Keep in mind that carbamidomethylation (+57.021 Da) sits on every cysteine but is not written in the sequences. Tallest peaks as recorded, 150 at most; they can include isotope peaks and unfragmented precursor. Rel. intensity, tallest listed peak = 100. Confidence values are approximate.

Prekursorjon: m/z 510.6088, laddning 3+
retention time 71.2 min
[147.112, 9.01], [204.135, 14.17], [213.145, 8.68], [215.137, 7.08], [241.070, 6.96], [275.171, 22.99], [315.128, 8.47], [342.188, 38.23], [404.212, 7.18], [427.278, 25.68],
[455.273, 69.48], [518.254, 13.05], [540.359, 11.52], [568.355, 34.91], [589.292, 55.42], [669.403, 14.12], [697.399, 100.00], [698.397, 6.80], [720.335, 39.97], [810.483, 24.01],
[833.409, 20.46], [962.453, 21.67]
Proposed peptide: RGQLIEIMANEAGK
Confidence: 99%
PTMs: none
Chemical formula: C64H112N20O21S
Matched intensity: 96%
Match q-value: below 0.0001
Measured neutral mass: 1528.805 Da
Order not fixed by the main ion series: R1-Q3
Fragment annotation: y1 147.112 | y2 204.135 | y3 275.171 | y4 404.212 | y5 518.254 | y6 589.292 | y7 720.335 | y8 833.409 | y9 962.453 | b3 342.188 | b4 455.273 | b5 568.355 | b6 697.399 | b7 810.483 | a4 427.278 | a5 540.359 | a6 669.403 | internal ANE 315.128 | b6 13C 698.397

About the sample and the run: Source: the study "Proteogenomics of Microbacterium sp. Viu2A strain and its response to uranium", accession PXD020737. The sample analysed here came from Microbacterium sp. Experimental condition: strain: Viu2A. Enzymatic digestion was performed using trypsin. Data were collected on Q Exactive HF.